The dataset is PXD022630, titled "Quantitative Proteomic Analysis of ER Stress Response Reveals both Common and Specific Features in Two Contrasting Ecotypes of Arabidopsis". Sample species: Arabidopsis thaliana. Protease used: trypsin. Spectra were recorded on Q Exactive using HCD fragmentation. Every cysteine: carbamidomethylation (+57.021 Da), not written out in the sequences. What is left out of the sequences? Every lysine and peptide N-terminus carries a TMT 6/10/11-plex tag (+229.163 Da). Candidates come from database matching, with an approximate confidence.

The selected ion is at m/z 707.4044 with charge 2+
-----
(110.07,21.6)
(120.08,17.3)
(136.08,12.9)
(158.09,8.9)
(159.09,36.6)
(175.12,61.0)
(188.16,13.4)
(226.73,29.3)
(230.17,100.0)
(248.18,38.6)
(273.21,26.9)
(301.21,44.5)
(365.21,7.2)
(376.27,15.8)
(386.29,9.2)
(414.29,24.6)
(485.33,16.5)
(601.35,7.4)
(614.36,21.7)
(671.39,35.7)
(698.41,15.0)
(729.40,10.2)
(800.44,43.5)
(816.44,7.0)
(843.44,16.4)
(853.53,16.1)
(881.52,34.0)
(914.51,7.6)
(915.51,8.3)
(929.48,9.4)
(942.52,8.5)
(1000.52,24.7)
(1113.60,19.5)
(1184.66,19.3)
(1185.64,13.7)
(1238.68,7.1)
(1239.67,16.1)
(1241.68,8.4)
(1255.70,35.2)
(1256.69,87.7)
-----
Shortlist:
#1 AIAEGPLWTAR 99%
Molecular formula: C62[13C]4H105N16[15N]O17
Calculated mass: 1412.7979 Da
Explained intensity: 56%
Bond coverage: 7 of 10
Precursor neutral mass: 1412.794 Da
Stretches of unproven order: P6-L7, W8-A10
Peak assignments: y1 (175.12), y7 (800.44), y8 (929.48), y9 (1000.52), y10 (1113.60), b1 (301.21), b2 (414.29), b3 (485.33), b4 (614.36), b5 (671.39), b7 (881.52), y1-17 (158.09), a1 (273.21), a2 (386.29), a7 (853.53), imm W (159.09), whole tag (230.17)